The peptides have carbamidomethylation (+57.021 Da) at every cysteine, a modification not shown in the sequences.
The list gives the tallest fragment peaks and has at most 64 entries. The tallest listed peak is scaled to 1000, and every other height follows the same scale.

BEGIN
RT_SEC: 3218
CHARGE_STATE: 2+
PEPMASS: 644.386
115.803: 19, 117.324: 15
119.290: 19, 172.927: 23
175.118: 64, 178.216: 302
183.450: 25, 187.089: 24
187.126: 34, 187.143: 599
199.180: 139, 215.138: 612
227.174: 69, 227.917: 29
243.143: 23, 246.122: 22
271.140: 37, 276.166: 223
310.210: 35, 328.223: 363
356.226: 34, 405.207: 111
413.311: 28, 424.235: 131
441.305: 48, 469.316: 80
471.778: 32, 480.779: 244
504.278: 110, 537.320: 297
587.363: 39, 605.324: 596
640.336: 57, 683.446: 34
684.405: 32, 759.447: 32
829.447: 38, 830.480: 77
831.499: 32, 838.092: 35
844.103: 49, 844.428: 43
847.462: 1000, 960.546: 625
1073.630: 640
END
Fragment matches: 175.118 [y1] | 187.143 [a2] | 199.180 [internal LL-CO] | 215.138 [b2] | 227.174 [internal LL] | 276.166 [y2] | 310.210 [b3-H2O] | 328.223 [b3] | 356.226 [internal IK[GG]] | 405.207 [y3] | 413.311 [a4] | 424.235 [y6^2] | 441.305 [b4] | 471.778 [y7-H2O^2] | 480.779 [y7^2] | 504.278 [y4] | 537.320 [y8^2] | 605.324 [y5] | 683.446 [b5] | 829.447 [y6-H2O] | 847.462 [y6] | 960.546 [y7] | 1073.630 [y8]
Match: TLLIK[GG]TVETR
Assignment confidence: 99%
Formula: C56H102N16O18
Calculated mass: 1286.7558 Da
Matched intensity: 85%
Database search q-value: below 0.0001
From protein: Vimentin (VIM, P08670)
Precursor neutral mass: 1286.757 Da
Residues whose order the peaks leave open: T1-L2

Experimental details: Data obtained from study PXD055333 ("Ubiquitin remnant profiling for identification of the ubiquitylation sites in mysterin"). Material from Homo sapiens was analysed. The sample: strain: HEK293T; material: cells; genotype: mysterin RZ finger mutant (H4509A) overexpression; extract: K-ε-GG ubiquitin remnant peptide enrichment. For digestion, trypsin was used. Spectra from Orbitrap Fusion Lumos, fragmentation method HCD.